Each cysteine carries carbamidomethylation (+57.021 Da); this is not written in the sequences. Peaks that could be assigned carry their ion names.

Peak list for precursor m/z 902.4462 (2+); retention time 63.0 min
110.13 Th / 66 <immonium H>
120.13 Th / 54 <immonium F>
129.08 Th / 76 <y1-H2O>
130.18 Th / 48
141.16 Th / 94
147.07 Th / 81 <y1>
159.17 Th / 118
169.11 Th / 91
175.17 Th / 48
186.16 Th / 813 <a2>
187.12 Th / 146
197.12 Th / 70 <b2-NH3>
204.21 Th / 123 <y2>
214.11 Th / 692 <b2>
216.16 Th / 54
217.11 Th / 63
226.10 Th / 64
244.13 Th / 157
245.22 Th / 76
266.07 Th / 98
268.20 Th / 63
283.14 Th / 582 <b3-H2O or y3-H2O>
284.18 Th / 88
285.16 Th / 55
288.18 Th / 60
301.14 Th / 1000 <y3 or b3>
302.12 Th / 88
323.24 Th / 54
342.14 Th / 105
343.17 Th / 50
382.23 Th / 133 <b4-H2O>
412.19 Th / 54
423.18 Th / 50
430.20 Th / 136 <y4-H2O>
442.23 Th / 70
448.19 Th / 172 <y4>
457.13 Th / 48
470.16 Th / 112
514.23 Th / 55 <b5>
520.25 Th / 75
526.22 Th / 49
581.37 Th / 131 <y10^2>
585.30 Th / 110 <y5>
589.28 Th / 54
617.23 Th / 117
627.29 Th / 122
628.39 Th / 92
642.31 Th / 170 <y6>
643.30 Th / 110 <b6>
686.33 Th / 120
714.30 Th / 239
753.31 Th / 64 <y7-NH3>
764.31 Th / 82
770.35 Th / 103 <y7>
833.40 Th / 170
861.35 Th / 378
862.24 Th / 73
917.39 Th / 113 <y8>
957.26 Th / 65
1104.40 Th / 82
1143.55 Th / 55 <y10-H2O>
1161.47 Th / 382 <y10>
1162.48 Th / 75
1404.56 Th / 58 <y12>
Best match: NVSVNEPFFQGHFPGK, probability 0.99
Modifications: none | Calculated monoisotopic mass: 1802.8740 Da | Bonds covered: 11 of 15 | Order not fixed by the main ion series: N1-V2, S3-V4, P7-F8, F13-P14

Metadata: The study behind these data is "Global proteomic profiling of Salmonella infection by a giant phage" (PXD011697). The origin of the sample is Salmonella phage SPN3US. Conditions of this sample: material: cells; medium: M9CA medium with glucose. Digestion of the proteins employed trypsin. Instrument of acquisition: Orbitrap Fusion Lumos. Fragments were measured at unit resolution, so match them within 0.5 m/z.